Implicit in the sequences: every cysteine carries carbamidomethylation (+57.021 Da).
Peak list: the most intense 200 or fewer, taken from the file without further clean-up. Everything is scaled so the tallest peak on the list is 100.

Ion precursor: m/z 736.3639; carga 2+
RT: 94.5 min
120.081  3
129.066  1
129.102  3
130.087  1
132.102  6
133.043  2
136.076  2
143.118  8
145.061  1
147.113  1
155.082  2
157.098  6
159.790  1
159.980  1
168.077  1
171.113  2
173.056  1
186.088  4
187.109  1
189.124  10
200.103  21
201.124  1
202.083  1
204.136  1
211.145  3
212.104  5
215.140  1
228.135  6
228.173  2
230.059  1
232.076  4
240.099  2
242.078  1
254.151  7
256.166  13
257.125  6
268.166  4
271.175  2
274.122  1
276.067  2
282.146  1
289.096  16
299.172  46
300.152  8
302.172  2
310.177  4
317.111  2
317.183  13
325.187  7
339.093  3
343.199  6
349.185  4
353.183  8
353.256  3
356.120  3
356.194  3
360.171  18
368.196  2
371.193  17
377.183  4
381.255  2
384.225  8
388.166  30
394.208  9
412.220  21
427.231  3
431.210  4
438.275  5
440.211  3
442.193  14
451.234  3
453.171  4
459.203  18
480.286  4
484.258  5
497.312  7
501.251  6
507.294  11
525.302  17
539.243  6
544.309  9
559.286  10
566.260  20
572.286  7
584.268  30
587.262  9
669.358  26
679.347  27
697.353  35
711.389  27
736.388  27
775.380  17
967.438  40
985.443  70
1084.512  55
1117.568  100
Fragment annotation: 132.102 -> y(1) +I, 189.124 -> y(2) +G, 317.183 -> y(3) +Q, 544.309 -> y(6) +GVA, 775.380 -> y(8) +CA, 173.056 -> b(2) +GD, 317.111 -> b(4) +SG, 584.268 -> b(7) +GPL, 697.353 -> b(8) +L, 985.443 -> b(11) +CAG, 1084.512 -> b(12) +V, 171.113 -> y(2)-H2O, 299.172 -> y(3)-H2O, 371.193 -> y(4)-NH3, 242.078 -> b(3)-H2O, 356.120 -> b(5)-H2O, 453.171 -> b(6)-H2O, 566.260 -> b(7)-H2O, 679.347 -> b(8)-H2O, 967.438 -> b(11)-H2O, 145.061 -> a(2), 669.358 -> a(8), 202.083 -> SGG internal, 212.104 -> GGP internal, 228.135 -> AGV internal, 257.125 -> AQG internal, 268.166 -> GPL internal, 289.096 -> CAG internal, 325.187 -> GGPL internal, 356.194 -> GVAQ internal, 388.166 -> CAGV internal, 484.258 -> PLLC internal, 133.043 -> C(cam) immonium
Interpretation: GDSGGPLLCAGVAQGI
Confidence in the match: very strong
Modifications: only the fixed ones
Monoisotopic mass: 1470.7137 Da
Bond coverage: 10 of 15
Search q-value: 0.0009
Organism: Homo sapiens
Precursor neutral mass: 1470.713 Da
Cleavage: one end was not made by the enzyme
Residues whose order the peaks leave open: G1-D2, S3-G4, G5-L7, C9-A10

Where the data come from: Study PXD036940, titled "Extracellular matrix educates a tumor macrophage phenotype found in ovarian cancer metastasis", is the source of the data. Sample: Homo sapiens. The sample: clinical group: ovarian cancer metastasis; extract: ECM enrichment, urea solubilization, trypsin digest. Proteolysis: trypsin. Tandem mass spectra were obtained on Q Exactive.